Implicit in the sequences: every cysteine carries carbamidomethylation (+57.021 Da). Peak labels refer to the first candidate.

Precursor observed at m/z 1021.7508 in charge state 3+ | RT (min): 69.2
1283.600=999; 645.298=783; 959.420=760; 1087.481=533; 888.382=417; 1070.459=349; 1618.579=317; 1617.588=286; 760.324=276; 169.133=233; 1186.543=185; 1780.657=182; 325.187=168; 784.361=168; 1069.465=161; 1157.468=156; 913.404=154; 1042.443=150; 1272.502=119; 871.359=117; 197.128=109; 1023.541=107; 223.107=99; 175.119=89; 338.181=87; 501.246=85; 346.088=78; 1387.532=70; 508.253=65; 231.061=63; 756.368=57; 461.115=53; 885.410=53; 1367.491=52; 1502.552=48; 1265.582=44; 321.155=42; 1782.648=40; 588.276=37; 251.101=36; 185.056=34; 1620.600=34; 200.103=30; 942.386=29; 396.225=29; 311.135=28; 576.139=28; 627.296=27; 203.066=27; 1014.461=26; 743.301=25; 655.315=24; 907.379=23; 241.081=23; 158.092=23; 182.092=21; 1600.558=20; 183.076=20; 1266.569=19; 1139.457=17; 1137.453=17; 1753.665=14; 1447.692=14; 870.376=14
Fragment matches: y(1)+ = 175.119, y(2)+ = 338.181, y(3)+ = 501.246, y(4)+ = 588.276, y(5)+ = 645.298, y(6)+ = 760.324, y(7)+ = 888.382, y(8)+ = 959.420, y(9)+ = 1087.481, y(10)+ = 1186.543, y(11)+ = 1283.600, b(2)+ = 251.101, b(4)+ = 508.253, b(5)+ = 655.315, b(6)+ = 784.361, b(7)+ = 913.404, b(8)+ = 1042.443, b(9)+ = 1157.468, b(10)+ = 1272.502, b(11)+ = 1387.532, b(12)+ = 1502.552, b(13)+ = 1617.588, b(14)+ = 1780.657, y(1)-NH3+ = 158.092, y(2)-NH3+ = 321.155, y(5)-H2O+ = 627.296, y(6)-NH3+ = 743.301, y(7)-H2O+ = 870.376, y(7)-NH3+ = 871.359, y(8)-NH3+ = 942.386, y(9)-H2O+ = 1069.465, y(9)-NH3+ = 1070.459, y(11)-H2O+ = 1265.582, y(11)-NH3+ = 1266.569, b(9)-H2O+ = 1139.457, b(13)-NH3+ = 1600.558, a(2)+ = 223.107, a(6)+ = 756.368, a(7)+ = 885.410, internal PV-CO = 169.133, internal PV = 197.128, internal QA = 200.103, internal DD-CO = 203.066, internal DD = 231.061, internal PVQ = 325.187, internal DDD = 346.088, internal PVQA = 396.225, internal DDDD = 461.115, b(13)+ isotope = 1618.579
ID: SYTRFEEEDDDDDYPVQAQDGSYYR, probability 0.99
Calculated mass: 3062.2326 Da | Mass error: -0.7 ppm | Bond coverage: 22 of 24 | Observed mass: 3062.231 Da | Stretches of unproven order: S1-Y2, T3-R4

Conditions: The study asks how the proteome of the anoxia-tolerant crucian carp responds to anoxia and reoxygenation. Brain, heart and liver from fish kept in normoxia, five days of anoxia, or five days of anoxia plus one day of reoxygenation (six fish per group) were analysed by label-free proteomics. Sample conditions: organism: Carassius carassius. Cleavage enzyme: trypsin. Spectra were acquired on Q Exactive.